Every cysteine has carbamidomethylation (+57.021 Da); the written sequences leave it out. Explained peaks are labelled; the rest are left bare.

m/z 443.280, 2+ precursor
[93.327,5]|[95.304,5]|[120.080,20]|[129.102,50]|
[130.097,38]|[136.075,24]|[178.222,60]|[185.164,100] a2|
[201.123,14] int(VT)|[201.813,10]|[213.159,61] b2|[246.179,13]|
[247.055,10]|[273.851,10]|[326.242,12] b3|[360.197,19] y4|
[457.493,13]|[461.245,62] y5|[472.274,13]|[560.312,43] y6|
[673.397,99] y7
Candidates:
1. VILVTGAGR - 99%
Molecular formula: C39H72N12O11
Matched intensity: 60%
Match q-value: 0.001
Precursor neutral mass: 884.545 Da
Order not fixed by the main ion series: V1-I2, G6-R9

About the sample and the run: The enzyme used for digestion was trypsin. Note that the data were acquired on Orbitrap Fusion Lumos with HCD fragmentation.